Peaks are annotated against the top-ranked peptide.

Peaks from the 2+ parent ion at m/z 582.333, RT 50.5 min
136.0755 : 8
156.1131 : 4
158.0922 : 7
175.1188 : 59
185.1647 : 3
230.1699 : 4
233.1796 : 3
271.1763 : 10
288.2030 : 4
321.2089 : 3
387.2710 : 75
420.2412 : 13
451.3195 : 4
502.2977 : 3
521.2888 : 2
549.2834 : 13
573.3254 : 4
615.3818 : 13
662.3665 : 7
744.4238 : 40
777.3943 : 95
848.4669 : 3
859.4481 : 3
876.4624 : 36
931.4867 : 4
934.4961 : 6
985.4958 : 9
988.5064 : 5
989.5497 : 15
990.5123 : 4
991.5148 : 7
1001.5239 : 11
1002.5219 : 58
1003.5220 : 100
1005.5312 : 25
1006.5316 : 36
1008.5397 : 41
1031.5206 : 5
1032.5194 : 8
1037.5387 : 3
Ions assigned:
y1 +R	175.1188
y2 +L	288.2030
y3 +V	387.2710
y4 +D	502.2977
y5 +I	615.3818
y6 +E	744.4238
b1 +(+304.21)-D	420.2412
b2 +E	549.2834
b3 +I	662.3665
b4 +D	777.3943
b5 +V	876.4624
b6 +L	989.5497
y1-NH3	158.0922
y2-NH3	271.1763
a2	521.2888
a5	848.4669
precursor-H2O²⁺	573.3254
Best hit: (+304.21)-DEIDVLR, 0.99
Modified residues: a TMTpro tag on the N-terminus; Elemental formula: C44[13C]7H87N11[15N]2O17; Matched intensity: 53%; Backbone bonds with an ion: 6 of 6; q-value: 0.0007; Measured neutral mass: 1162.651 Da

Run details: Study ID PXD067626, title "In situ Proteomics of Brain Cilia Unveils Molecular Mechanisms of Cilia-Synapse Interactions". Derived from Mus musculus. Experimental condition: extract: streptavidin-enriched biotinylated proteins; fraction: fraction 1. Peptides were produced with trypsin as the protease. Dissociation method: HCD.